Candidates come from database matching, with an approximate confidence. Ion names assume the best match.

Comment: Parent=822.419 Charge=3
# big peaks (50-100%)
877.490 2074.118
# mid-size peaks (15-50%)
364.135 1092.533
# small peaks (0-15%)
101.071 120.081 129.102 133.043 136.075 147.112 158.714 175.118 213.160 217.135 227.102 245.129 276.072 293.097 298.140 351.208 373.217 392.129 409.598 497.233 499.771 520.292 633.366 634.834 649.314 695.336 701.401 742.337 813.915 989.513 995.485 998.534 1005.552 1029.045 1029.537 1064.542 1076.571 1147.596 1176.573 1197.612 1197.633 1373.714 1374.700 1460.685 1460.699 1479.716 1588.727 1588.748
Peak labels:
101.071,immonium Q
133.043,immonium C(cam)
175.118,y_1
877.490,b_8
1092.533,y_9
1373.714,b_13
1588.748,y_14
Ranked matches:
#1 KPTVKHEGLGNPDC[Carbamidomethyl]GSMQLQLR	possible, 60%

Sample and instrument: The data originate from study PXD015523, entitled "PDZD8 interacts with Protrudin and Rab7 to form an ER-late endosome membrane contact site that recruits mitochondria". Species of origin: Homo sapiens. Recorded for this sample: strain: HCT116; material: cells; treatment: DSP crosslinking; extract: immunoprecipitation, on-bead tryptic digest. Digestion enzyme: trypsin. What were the spectra measured on? Q Exactive Plus. These are deconvoluted peaks, so an ion of higher charge, the precursor included, can appear at its 1+ m/z.